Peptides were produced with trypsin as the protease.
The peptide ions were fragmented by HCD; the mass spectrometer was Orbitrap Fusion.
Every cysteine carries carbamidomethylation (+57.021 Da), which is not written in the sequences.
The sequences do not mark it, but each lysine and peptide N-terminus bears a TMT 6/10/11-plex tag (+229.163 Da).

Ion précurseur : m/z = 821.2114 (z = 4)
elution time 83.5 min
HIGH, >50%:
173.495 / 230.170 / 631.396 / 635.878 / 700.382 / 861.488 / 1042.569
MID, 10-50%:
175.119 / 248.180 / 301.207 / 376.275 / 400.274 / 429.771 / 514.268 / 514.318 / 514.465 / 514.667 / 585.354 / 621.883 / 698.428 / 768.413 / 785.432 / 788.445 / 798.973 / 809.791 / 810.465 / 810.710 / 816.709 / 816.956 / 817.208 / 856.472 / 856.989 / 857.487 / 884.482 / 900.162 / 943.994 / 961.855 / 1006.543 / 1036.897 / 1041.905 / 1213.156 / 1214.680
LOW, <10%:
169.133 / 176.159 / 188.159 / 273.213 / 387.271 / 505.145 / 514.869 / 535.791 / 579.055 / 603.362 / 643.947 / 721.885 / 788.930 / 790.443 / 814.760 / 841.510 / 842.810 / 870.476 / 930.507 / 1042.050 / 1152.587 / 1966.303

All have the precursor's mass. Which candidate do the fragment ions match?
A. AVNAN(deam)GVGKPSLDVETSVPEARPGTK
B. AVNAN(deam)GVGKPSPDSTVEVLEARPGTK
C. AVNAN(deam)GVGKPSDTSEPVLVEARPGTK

Candidate C, AVNAN(deam)GVGKPSDTSEPVLVEARPGTK. Matching b and y ions: 14 for A, 15 for B and 18 for C.

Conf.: 99%
Annotation:
intact tag: 230.170
a1+: 273.213
b1+: 301.207
y1+: 376.275
b2+: 400.274
y6++: 429.771
b3+: 514.318
b4+: 585.354
y4+: 631.396
b9++: 635.878
y11++: 698.428
b5+: 700.382
b12++: 785.432
parent-H2O++++: 816.709
parent-NH3++++: 816.956
parent-NH3++++ iso1: 817.208
y6-NH3+: 841.510
b7+: 856.472
y14++: 856.989
y14++ iso1: 857.487
y21+++: 861.488
b14-H2O++: 870.476
b22+++: 884.482
b15++: 943.994
y17++: 1006.543
b17++: 1042.050